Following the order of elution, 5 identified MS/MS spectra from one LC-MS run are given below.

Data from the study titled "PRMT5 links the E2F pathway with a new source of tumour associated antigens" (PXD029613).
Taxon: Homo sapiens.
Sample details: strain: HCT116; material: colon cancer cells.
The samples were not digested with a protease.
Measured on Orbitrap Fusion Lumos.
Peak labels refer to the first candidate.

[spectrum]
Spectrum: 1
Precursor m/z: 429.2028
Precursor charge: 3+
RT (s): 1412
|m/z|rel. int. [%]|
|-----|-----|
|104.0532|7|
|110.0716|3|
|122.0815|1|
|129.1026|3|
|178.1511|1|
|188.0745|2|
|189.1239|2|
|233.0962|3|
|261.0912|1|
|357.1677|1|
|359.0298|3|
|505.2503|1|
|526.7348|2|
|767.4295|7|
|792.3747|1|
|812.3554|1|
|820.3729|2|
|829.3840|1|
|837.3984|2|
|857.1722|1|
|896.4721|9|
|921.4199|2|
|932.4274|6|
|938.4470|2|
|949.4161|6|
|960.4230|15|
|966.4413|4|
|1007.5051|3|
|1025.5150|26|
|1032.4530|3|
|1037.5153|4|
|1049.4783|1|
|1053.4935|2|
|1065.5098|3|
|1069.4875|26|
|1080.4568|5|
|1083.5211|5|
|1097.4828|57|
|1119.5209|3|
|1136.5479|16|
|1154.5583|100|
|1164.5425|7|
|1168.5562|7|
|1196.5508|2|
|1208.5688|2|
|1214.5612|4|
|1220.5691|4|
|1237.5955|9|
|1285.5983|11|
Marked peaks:
| m/z | ion |
|---|---|
| 189.1239 | y2 |
| 767.4295 | y6 |
| 896.4721 | y7 |
| 1025.5150 | y8 |
| 1154.5583 | y9 |
| 261.0912 | b2 |
| 960.4230 | b7 |
| 1097.4828 | b8 |
| 1196.5508 | b9 |
| 1007.5051 | y8-H2O |
| 1136.5479 | y9-H2O |
| 1080.4568 | b8-NH3 |
| 233.0962 | a2 |
| 932.4274 | a7 |
| 1069.4875 | a8 |
| 1168.5562 | a9 |
| 1285.5983 | prec |
| 104.0532 | immonium M |
| 110.0716 | immonium H |
Best candidate: MEEERREHVA
Probability: 99%
Explained intensity: 78%
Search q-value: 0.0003
Measured neutral mass: 1284.587 Da

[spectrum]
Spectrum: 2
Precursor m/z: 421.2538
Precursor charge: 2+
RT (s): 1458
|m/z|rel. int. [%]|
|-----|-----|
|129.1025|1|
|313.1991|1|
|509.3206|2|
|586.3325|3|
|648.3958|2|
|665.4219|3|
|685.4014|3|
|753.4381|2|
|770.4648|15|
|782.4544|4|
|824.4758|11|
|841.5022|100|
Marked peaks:
| m/z | ion |
|---|---|
| 586.3325 | y6 |
| 685.4014 | y7 |
| 313.1991 | b3 |
| 509.3206 | b5 |
| 665.4219 | b6 |
| 648.3958 | b6-NH3 |
| 841.5022 | prec |
Best candidate: RVGPVRSA
Probability: 90%
Explained intensity: 77%
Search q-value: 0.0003
Measured neutral mass: 840.493 Da

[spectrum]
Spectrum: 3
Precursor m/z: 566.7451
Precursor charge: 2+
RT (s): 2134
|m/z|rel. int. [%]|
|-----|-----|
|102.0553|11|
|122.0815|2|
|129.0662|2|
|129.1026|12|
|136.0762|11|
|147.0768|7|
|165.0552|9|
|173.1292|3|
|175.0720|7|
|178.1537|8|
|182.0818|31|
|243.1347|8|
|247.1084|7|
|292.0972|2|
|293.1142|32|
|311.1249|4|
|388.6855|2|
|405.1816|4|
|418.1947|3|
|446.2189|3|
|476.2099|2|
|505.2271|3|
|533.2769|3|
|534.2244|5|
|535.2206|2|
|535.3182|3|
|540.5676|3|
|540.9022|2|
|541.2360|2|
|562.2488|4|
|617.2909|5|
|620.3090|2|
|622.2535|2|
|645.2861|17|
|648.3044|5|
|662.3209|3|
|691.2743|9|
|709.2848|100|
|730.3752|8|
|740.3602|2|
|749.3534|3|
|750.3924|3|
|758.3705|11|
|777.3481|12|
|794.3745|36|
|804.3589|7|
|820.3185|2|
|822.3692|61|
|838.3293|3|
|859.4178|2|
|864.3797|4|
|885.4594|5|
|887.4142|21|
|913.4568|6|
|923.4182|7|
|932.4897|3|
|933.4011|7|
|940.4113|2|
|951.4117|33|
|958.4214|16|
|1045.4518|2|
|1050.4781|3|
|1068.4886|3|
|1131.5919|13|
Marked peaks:
| m/z | ion |
|---|---|
| 182.0818 | y1 |
| 311.1249 | y2 |
| 958.4214 | y8 |
| 1045.4518 | y9 |
| 175.0720 | b2 |
| 418.1947 | b4 |
| 505.2271 | b5 |
| 562.2488 | b6 |
| 709.2848 | b7 |
| 822.3692 | b8 |
| 951.4117 | b9 |
| 476.2099 | b9 2+ |
| 293.1142 | y2-H2O |
| 940.4113 | y8-H2O |
| 645.2861 | b7-CH4SO |
| 691.2743 | b7-H2O |
| 758.3705 | b8-CH4SO |
| 804.3589 | b8-H2O |
| 887.4142 | b9-CH4SO |
| 933.4011 | b9-H2O |
| 147.0768 | a2 |
| 794.3745 | a8 |
| 923.4182 | a9 |
| 243.1347 | internal IE |
| 292.0972 | internal SGM[Oxidation] |
| 405.1816 | internal SGM[Oxidation]I |
| 102.0553 | immonium E |
| 136.0762 | immonium Y |
Best candidate: SSDKSGM[Oxidation]IEY
Probability: 99%
Explained intensity: 75%
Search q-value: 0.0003
Measured neutral mass: 1131.476 Da

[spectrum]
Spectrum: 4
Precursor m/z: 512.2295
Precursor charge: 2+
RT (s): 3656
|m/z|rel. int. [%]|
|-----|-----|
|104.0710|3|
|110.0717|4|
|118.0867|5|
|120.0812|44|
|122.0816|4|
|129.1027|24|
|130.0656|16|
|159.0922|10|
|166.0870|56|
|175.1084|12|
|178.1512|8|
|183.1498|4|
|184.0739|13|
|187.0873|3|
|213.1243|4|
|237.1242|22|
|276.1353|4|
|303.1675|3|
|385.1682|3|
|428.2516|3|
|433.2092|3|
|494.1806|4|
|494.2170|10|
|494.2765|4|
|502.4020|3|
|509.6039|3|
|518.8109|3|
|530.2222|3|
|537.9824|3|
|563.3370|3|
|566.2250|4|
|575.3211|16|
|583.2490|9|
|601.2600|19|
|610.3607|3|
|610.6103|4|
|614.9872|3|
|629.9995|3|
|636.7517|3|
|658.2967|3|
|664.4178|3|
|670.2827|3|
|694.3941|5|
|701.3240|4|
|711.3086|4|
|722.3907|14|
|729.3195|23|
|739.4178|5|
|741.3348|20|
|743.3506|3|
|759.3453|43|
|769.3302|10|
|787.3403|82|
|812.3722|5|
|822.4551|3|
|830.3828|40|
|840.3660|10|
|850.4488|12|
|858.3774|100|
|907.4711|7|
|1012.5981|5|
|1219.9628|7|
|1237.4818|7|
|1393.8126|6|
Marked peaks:
| m/z | ion |
|---|---|
| 166.0870 | y1 |
| 237.1242 | y2 |
| 530.2222 | b4 |
| 601.2600 | b5 |
| 787.3403 | b6 |
| 858.3774 | b7 |
| 583.2490 | b5-H2O |
| 769.3302 | b6-H2O |
| 385.1682 | b6-H2O 2+ |
| 840.3660 | b7-H2O |
| 759.3453 | a6 |
| 830.3828 | a7 |
| 120.0812 | immonium F |
| 159.0922 | immonium W |
Best candidate: EERDAWAF
Probability: 99%
Explained intensity: 58%
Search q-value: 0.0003
Measured neutral mass: 1022.444 Da
Another precursor seems to contribute: KVAEFFQGV, charge 2, m/z 512.78; its peaks: y1 118.0867, y2 175.1084, y3 303.1675, b4 428.2516, b5 575.3211, b6 722.3907, b7 850.4488, b8 907.4711

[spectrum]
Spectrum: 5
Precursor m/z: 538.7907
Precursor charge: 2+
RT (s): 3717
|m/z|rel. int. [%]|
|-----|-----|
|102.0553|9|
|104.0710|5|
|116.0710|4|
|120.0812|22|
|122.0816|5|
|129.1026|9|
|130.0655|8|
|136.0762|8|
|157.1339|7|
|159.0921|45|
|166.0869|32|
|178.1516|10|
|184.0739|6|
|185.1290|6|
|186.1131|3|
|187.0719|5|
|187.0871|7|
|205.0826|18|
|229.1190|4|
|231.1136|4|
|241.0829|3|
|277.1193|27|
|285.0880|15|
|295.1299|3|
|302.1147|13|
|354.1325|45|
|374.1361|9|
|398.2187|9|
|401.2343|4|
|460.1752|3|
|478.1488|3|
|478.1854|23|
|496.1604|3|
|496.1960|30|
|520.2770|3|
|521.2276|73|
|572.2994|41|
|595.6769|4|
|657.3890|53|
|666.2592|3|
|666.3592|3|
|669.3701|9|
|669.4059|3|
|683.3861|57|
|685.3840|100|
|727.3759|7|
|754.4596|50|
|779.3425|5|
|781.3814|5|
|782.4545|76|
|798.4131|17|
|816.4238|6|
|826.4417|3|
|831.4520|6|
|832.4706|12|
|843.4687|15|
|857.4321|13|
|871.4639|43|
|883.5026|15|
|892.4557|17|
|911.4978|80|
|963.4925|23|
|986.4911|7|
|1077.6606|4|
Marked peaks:
| m/z | ion |
|---|---|
| 166.0869 | y1 |
| 295.1299 | y2 |
| 892.4557 | y7 |
| 963.4925 | y8 |
| 185.1290 | b2 |
| 683.3861 | b6 |
| 782.4545 | b7 |
| 911.4978 | b8 |
| 277.1193 | y2-H2O |
| 666.3592 | b6-NH3 |
| 157.1339 | a2 |
| 754.4596 | a7 |
| 883.5026 | a8 |
| 102.0553 | immonium E |
| 120.0812 | immonium F |
Best candidate: IADRLNVEF
Probability: 99%
Explained intensity: 37%
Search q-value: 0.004
Measured neutral mass: 1075.567 Da